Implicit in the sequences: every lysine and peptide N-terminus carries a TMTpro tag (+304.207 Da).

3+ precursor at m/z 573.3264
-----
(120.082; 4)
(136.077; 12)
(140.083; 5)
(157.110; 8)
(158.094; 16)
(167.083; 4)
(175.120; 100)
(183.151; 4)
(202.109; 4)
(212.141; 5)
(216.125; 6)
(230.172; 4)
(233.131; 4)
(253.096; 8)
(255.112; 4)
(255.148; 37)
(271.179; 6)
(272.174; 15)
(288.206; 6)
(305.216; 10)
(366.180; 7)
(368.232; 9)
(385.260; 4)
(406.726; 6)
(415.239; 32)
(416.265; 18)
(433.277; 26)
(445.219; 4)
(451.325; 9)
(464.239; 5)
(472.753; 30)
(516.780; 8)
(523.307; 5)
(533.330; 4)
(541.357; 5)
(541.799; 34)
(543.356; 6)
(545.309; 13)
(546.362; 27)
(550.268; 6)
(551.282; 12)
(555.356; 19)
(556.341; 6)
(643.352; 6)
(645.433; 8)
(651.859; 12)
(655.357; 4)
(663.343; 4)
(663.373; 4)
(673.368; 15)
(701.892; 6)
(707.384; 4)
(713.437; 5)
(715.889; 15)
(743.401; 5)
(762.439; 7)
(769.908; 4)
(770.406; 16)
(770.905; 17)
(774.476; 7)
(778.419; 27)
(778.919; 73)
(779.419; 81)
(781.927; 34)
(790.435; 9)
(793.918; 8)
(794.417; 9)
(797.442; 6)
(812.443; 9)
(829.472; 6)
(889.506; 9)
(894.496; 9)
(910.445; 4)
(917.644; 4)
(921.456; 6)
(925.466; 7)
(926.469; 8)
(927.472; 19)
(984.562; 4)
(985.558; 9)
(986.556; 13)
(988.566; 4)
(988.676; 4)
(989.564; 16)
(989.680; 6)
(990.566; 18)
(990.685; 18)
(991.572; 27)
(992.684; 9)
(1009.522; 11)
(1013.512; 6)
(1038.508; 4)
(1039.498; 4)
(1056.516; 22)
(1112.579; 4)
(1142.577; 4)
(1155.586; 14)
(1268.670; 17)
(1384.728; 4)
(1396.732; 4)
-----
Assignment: QLVEDRQEQIR - 0.99
Chemical formula: C66[13C]7H125N21[15N]2O24 | Calculated mass: 1716.9443 Da | Explained intensity: 38% | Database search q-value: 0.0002 | Protein match: HAUS augmin-like complex subunit 5 (Haus5, Q9D786) | Location: 391-401 | Precursor neutral mass: 1716.957 Da
Annotated peaks:
y1 175.120
y6²⁺ 415.239
y7²⁺ 472.753
b2 546.362
b1 433.277
y8-NH3 1056.516
y7-NH3 927.472
y3 416.265
y10-NH3 1268.670
y1-NH3 158.094
y5 673.368
b9²⁺ 715.889
y9-NH3 1155.586
y4 545.309
b8²⁺ 651.859
whole tag 305.216
y6-NH3 812.443
b5 889.506
b3 645.433
y1-H2O 157.110
b4 774.476
y6 829.472
y6-NH3²⁺ 406.726
y2-NH3 271.179
y10²⁺ 643.352
y2 288.206
y7-NH3²⁺ 464.239
b6²⁺ 523.307
y5-H2O 655.357

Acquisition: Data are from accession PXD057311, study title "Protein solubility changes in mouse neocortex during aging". This one is from Mus musculus. Recorded for this sample: run type: fraction series; material: neocortex; fraction: basic pH fraction 42. Cleavage enzyme: trypsin. Precursors were fragmented using HCD; instrument: Orbitrap Exploris 480.